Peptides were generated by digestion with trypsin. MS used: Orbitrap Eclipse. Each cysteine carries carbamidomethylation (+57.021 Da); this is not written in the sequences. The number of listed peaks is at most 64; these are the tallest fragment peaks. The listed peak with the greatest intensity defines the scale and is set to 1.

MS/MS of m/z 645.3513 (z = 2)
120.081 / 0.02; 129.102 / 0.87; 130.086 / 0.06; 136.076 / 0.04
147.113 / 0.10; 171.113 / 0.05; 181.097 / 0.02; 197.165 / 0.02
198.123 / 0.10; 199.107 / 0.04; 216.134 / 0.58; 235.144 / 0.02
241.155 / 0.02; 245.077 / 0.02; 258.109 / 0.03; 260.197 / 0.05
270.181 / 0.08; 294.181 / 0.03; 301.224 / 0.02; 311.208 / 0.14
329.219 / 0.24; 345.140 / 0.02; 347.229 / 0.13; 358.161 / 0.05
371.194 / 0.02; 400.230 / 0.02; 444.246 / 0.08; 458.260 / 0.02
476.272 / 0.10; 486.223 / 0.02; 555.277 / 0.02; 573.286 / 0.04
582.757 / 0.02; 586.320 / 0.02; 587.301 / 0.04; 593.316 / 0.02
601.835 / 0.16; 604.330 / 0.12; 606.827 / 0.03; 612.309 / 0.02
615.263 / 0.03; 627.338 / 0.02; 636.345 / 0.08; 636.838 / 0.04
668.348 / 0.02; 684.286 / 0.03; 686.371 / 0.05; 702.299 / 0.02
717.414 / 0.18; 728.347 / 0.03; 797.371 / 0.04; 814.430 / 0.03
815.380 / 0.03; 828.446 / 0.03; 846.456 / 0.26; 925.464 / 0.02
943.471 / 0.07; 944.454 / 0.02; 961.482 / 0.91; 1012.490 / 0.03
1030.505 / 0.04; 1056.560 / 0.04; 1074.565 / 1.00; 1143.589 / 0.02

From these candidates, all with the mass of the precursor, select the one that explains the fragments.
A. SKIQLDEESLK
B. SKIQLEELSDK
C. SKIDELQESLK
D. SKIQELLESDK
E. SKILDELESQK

Option C. Matched b and y ions by option: 13 for A, 8 for B, 19 for C, 8 for D and 10 for E.

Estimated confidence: 0.99
Assigned peaks: y9 (1074.565), y8 (961.482), y1-18 (129.102), b2 (216.134), y7 (846.456), b3 (329.219), y6 (717.414), y10(2+) (601.835), b3-18 (311.208), y3 (347.229), y5 (604.330), y4 (476.272), b2-18 (198.123), y1 (147.113), prec-18(2+) (636.345), b4 (444.246), b8 (943.471), y1-17 (130.086), int IDE (358.161), b6 (686.371), y2 (260.197), b5 (573.286), prec-17(2+) (636.838), b2-17 (199.107), b9 (1030.505), y9-18 (1056.560), y5-17 (587.301), b9-18 (1012.490), y7-18 (828.446), int QE (258.109), b7 (814.430), y5-18 (586.320), int ELQ (371.194), int DELQ (486.223), y4-18 (458.260), b10 (1143.589), a3 (301.224), y10-17(2+) (593.316), int QES (345.140), b5-18 (555.277), int DE (245.077), y8-17 (944.454), b8-18 (925.464)